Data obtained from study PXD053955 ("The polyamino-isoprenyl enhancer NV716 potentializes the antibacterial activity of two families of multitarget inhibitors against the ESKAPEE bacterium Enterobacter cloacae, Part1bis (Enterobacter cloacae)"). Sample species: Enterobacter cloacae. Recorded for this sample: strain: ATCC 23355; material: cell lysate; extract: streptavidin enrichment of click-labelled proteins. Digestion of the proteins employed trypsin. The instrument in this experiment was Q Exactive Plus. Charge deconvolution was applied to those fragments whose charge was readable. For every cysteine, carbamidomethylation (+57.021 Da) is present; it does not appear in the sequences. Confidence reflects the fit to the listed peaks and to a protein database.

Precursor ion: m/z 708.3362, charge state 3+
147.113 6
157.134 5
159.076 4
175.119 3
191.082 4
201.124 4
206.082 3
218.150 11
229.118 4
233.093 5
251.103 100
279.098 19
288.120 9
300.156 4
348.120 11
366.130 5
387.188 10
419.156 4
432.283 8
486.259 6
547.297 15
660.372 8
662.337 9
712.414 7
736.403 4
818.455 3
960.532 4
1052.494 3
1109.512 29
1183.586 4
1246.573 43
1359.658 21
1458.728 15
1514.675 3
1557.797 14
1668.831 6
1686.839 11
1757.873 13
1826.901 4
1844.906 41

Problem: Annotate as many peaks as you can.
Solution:
147.113 → y1
218.150 → y2
432.283 → y4
662.337 → y6
1052.494 → y9
1109.512 → y10
1246.573 → y11
1359.658 → y12
1458.728 → y13
1557.797 → y14
1686.839 → y15
1757.873 → y16
1844.906 → y17
279.098 → b2
366.130 → b3
201.124 → y2-NH3
1668.831 → y15-H2O
1826.901 → y17-H2O
348.120 → b3-H2O
419.156 → b4-H2O
251.103 → a2
159.076 → int(SA)
229.118 → int(EV)
288.120 → int(SAE)
300.156 → int(AEV)
387.188 → int(SAEV)

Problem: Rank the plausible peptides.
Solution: DYSAEVVLHGENFN(+0.98)DTIAK
Chance of being right: 95%

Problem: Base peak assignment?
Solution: The annotation at m/z 251.103 is a2, which stands for the first 2 residues (DY), charge 1+, minus CO.

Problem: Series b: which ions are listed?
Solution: b2 and b3.

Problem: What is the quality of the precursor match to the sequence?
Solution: Theoretical m/z = 708.3358, thus error = +0.6 ppm.